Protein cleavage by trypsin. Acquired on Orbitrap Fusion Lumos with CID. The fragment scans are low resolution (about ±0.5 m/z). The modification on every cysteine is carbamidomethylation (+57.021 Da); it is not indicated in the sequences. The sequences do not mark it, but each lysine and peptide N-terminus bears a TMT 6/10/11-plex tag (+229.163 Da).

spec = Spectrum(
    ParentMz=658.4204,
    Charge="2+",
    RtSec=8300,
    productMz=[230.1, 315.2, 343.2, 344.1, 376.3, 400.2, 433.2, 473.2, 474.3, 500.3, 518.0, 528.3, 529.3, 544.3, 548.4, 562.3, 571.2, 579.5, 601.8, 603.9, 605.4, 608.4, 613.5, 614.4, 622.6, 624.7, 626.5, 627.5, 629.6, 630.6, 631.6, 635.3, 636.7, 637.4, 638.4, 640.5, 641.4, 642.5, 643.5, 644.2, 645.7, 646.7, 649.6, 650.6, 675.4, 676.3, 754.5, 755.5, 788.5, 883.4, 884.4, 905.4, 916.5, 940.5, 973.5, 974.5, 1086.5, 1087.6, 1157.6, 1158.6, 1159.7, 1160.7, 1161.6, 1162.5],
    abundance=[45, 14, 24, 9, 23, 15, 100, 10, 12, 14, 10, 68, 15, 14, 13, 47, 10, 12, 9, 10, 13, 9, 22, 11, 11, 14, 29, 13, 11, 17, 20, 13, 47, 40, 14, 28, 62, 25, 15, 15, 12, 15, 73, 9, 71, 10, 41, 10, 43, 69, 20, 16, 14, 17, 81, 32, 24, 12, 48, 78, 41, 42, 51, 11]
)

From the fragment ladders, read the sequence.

Given a precursor m/z of 658.4204 and a charge of 2+, the neutral mass equals 1314.826 Da.

y ions in order from the C-terminus, measured from water plus a proton (19.018):
y1 376.3: +357.3 = K(+229.16)
y2 433.2: +56.9 = G
y3 562.3: +129.1 = E
y4 675.4: +113.1 = L/I
y5 788.5: +113.1 = L/I
y6 916.5: +128.0 = Q
y7 973.5: +57.0 = G
Beyond the last y ion, up to the whole peptide (MH+): 342.3 = L/I with the terminal +229.16

Take a proton (1.007) as the start and read the b series from the N-terminus:
b1 343.2: +342.2 = L/I with the terminal +229.16
b2 400.2: +57.0 = G
b3 528.3: +128.1 = Q
b4 641.4: +113.1 = L/I
b5 754.5: +113.1 = L/I
b6 883.4: +128.9 = E
b7 940.5: +57.1 = G
From the final b ion to the whole peptide (MH+ minus water): 357.3 = K(+229.16)

The peptide LGQIIEGK is the match, with a theoretical mass of 1314.828 Da. These steps cannot tell L from I.

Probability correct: 99%
Ion assignments: y1+ 376.3; y2+ 433.2; y3+ 562.3; y4+ 675.4; y5+ 788.5; y6+ 916.5; y7+ 973.5; b1+ 343.2; b2+ 400.2; b3+ 528.3; b4+ 641.4; b5+ 754.5; b6+ 883.4; b7+ 940.5; y3-H2O+ 544.3; a1+ 315.2; a3+ 500.3; parent-H2O++ 649.6; b3+ isotope 529.3; b4+ isotope 642.5; y4+ isotope 676.3; b5+ isotope 755.5; b6+ isotope 884.4; y7+ isotope 974.5